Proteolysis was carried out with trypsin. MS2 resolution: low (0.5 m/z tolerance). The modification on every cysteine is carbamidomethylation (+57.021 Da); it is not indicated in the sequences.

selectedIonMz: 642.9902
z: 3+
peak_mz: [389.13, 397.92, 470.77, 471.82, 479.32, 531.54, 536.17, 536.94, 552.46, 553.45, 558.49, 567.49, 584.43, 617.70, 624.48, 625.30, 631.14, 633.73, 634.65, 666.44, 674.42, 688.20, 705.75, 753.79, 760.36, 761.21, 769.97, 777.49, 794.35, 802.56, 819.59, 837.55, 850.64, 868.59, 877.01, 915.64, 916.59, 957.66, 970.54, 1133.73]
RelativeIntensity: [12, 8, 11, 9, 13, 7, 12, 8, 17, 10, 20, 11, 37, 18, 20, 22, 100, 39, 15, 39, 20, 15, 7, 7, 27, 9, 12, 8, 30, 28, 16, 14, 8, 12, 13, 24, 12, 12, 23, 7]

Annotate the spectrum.
389.13 -> y3, 552.46 -> y4, 666.44 -> y5, 794.35 -> y6, 397.92 -> y6^2, 957.66 -> y7, 479.32 -> y7^2, 536.17 -> y8^2, 584.43 -> y9^2, 531.54 -> b5, 760.36 -> b7, 970.54 -> b9, 1133.73 -> b10, 567.49 -> b10^2, 631.14 -> b11^2, 769.97 -> b13^2, 753.79 -> y12-H2O^2, 558.49 -> b10-H2O^2, 819.59 -> b14^2 or y13^2, 877.01 -> y14^2 or b15^2, 761.21 -> b7 iso1

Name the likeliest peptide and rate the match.
SSDLKQTPLYQNYVDR
Confidence: confident, 99%

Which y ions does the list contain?
y3, y4, y5, y6, y7, y8 and y9.

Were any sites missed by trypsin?
1, namely after K5.